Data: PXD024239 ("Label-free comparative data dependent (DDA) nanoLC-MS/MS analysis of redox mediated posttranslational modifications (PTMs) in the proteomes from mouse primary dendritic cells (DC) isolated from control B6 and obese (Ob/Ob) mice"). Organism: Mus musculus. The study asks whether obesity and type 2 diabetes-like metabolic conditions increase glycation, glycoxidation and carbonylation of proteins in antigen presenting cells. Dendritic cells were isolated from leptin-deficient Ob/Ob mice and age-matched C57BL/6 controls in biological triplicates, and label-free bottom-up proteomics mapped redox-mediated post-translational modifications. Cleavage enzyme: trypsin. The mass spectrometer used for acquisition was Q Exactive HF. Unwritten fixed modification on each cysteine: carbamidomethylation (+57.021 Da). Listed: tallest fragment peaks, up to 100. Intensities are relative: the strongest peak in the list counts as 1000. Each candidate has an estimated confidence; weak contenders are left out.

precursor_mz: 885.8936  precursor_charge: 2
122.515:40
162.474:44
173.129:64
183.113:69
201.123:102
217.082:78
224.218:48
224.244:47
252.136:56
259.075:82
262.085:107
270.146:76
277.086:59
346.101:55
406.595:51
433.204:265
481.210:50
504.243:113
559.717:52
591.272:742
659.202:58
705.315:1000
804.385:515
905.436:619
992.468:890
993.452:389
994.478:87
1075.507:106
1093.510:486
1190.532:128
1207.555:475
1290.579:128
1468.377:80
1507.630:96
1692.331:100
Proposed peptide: LSSEM(ox)NTSTVNSAREE
Match probability: 0.99
Alternatives: -
Mods: oxidation on M5 | Molecular formula: C68H115N21O32S | Theoretical neutral mass: 1769.7738 Da | Cleavages seen: 10 of 15 | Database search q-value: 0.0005 | Organism: Mus musculus | Neutral mass: 1769.773 Da | Order not shown by the fragments: L1-S2, S3-M5, R14-E16
Fragment assignments: {"433.204": "y3 +REE", "504.243": "y4 +A", "591.272": "y5 +S", "705.315": "y6 +N", "804.385": "y7 +V", "905.436": "y8 +T", "992.468": "y9 +S", "1093.510": "y10 +T", "1207.555": "y11 +N", "201.123": "b2 +LS", "1075.507": "y10-18", "1190.532": "y11-17", "183.113": "b2-18", "270.146": "b3-18", "173.129": "a2", "217.082": "int(SE)", "259.075": "int(EM(ox)-18)", "262.085": "int(M(ox)N)", "277.086": "int(EM(ox))"}